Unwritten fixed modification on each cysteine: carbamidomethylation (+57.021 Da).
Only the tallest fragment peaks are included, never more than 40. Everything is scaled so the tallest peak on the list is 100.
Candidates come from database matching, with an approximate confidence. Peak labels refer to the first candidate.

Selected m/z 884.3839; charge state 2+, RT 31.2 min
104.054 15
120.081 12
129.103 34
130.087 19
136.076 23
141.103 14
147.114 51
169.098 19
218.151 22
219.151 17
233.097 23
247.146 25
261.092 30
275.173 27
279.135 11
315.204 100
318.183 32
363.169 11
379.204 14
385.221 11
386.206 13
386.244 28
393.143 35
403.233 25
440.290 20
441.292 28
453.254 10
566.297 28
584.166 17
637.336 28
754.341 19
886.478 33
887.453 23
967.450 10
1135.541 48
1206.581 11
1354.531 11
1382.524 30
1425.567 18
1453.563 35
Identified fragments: 147.114 y1, 218.151 y2, 315.204 y3, 386.244 y4, 967.450 y11, 1135.541 y13, 1206.581 y14, 754.341 y17²⁺, 261.092 b2, 1382.524 b15, 1453.563 b16, 129.103 y1-H2O, 130.087 y1-NH3, 233.097 a2, 1354.531 a15, 1425.567 a16, 141.103 int AP-CO, 169.098 int AP, 104.054 Imm-M
Putative peptide: MEEGDAPAGGASASEAPAK and a sodium ion in place of a proton (+21.982 Da), position not fixed by the fragments
Confidence in the match: weak, 40%
Could also be: anything else [weak, 60%]
Observed mass: 1766.753 Da

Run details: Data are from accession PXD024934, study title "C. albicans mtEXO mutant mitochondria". The analysed material came from Candida albicans. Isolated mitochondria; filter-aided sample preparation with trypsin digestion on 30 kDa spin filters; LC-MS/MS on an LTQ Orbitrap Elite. Sample conditions: material: isolated mitochondria; extract: FASP trypsin digest. Proteins were cut into peptides with trypsin. The mass spectrometer used was LTQ Orbitrap Elite, with HCD as the fragmentation method.